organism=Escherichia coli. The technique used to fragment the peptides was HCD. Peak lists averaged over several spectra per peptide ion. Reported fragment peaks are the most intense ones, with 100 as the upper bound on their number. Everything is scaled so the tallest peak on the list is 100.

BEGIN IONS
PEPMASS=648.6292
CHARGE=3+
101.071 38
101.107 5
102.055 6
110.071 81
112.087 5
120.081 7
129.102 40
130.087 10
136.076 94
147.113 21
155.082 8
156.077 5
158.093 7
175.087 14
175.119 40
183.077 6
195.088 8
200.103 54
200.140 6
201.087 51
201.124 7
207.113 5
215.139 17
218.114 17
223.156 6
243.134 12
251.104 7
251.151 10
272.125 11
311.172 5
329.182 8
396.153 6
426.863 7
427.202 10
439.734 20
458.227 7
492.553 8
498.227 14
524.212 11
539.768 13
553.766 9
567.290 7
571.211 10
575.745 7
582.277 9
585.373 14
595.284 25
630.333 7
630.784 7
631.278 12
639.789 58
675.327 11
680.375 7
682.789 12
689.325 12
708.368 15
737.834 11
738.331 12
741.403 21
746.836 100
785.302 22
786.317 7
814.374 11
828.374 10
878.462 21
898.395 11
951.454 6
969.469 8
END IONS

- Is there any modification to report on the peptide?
  No modifications to list.

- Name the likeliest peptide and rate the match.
  KAEEHISSSHGDVDYAQA (confidence 0.99)

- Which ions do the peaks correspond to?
  101.071  imm. Q
101.107  a(1)
102.055  imm. E
110.071  imm. H
136.076  imm. Y
195.088  int HG
200.103  y(2)-18
200.140  b(2)
201.087  y(2)-17
201.124  int IS
218.114  y(2)
223.156  int HI-28
251.151  int HI
272.125  y(3)-17
311.172  b(3)-18
329.182  b(3)
396.153  int EEH
458.227  b(4)
553.766  b(10)(2+)
567.290  a(5)
582.277  b(11)(2+)
595.284  b(5)
630.784  b(12)-18(2+)
631.278  b(12)-17(2+)
639.789  b(12)(2+)
680.375  a(6)
689.325  b(13)(2+)
708.368  b(6)
737.834  b(14)-18(2+)
738.331  b(14)-17(2+)
746.836  b(14)(2+)
828.374  b(15)(2+)
951.454  b(9)-18
969.469  b(9)

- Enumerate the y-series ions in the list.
  y2.